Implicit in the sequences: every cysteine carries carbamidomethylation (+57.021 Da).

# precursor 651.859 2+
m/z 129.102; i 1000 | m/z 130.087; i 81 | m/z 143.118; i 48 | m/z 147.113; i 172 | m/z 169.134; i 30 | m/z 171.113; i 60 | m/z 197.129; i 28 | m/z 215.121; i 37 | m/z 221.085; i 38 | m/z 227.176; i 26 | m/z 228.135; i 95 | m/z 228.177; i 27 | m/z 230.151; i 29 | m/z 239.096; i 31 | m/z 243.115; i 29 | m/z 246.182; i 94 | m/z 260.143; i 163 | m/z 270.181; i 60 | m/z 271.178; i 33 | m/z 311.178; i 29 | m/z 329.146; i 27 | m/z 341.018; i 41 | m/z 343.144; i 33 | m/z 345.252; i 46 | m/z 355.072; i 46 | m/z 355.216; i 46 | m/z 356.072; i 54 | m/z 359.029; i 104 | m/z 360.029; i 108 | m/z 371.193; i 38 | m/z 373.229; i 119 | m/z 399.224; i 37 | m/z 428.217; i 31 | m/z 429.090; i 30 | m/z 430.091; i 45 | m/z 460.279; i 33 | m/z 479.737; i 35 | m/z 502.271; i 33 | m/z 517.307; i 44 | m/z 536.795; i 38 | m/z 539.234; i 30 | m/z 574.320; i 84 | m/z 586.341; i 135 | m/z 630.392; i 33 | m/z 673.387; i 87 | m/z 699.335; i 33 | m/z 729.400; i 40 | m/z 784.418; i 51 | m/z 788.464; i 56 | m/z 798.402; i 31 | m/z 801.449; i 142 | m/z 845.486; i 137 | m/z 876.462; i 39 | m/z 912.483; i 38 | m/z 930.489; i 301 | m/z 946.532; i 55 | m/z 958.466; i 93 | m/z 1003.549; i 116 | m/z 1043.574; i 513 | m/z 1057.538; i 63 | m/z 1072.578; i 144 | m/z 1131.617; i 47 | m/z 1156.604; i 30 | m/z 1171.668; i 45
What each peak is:
147.113	y1 +K
246.182	y2 +V
345.252	y3 +V
460.279	y4 +D
574.320	y5 +N
673.387	y6 +V
801.449	y7 +Q
930.489	y8 +E
1043.574	y9 +L
1171.668	y10 +K
586.341	y10++
260.143	b2 +MK
373.229	b3 +L
502.271	b4 +E
729.400	b6 +QV
958.466	b8 +ND
479.737	b8++
1057.538	b9 +V
1156.604	b10 +V
129.102	y1-H2O
130.087	y1-NH3
784.418	y7-NH3
912.483	y8-H2O
243.115	b2-NH3
355.216	b3-H2O
228.135	int. QV
329.146	int. VND
371.193	int. LEQ
428.217	int. VNDV
First choice: MKLEQVNDVVK
Confidence: 99%
Alternatives: none
Modifications: none
Calculated monoisotopic mass: 1301.7013 Da
Cleavages seen: 10 of 10
Protein: Alcohol dehydrogenase 8b isoform X1 (adh8b, A0AC58H0Q9)
Residues: 350-360
Species: Danio rerio
Stretches of unproven order: none

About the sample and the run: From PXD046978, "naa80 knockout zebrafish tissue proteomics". The sample derives from Danio rerio. The sample: material: gut; genotype: wild type. Protein digestion was performed with trypsin. Recorded with HCD fragmentation (instrument: Orbitrap Exploris 480).